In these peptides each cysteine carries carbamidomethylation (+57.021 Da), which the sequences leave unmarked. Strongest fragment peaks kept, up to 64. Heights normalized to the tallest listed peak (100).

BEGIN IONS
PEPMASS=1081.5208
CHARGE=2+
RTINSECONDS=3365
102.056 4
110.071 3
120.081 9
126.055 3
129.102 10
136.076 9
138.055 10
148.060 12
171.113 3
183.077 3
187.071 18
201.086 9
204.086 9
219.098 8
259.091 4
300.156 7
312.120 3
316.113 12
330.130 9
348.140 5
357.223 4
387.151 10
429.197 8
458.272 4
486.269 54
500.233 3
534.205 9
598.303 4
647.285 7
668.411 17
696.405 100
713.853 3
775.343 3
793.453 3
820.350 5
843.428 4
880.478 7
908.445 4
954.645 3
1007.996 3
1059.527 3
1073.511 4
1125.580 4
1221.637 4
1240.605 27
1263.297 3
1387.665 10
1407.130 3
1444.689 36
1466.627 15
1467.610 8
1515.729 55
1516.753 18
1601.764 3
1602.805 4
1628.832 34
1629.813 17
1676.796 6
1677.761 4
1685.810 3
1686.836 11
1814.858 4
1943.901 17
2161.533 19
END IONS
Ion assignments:
148.060,y1
219.098,y2
348.140,y3
534.205,y5
647.285,y6
775.343,y8
1466.627,y15
1676.796,y17
357.223,b3
486.269,b4
696.405,b6
793.453,b7
880.478,b8
1125.580,b11
1240.605,b12
1387.665,b13
1444.689,b14
1515.729,b15
1628.832,b16
843.428,b17^2+
1814.858,b18
1943.901,b19
1007.996,b20^2+
201.086,y2-H2O
330.130,y3-H2O
713.853,b14-H2O^2+
458.272,a4
668.411,a6
171.113,int(LG)
187.071,int(GE)
259.091,int(EE)
300.156,int(LGE)
316.113,int(GEE)
387.151,int(GEEA)
429.197,int(LGEE)
102.056,imm(E)
120.081,imm(F)
Top hit: RSLEPLPSSGTDFGALGEEAE
Confidence in the match: firm
Modified residues: none
Calculated monoisotopic mass: 2161.0175 Da
Share of listed intensity explained: 76%
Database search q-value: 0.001
Species: Mus musculus

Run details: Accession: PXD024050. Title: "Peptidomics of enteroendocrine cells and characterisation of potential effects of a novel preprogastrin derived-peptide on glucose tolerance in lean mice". In terms of species, the sample is from Mus musculus. No protease digestion was performed before the peptides were measured. Instrument = Q Exactive.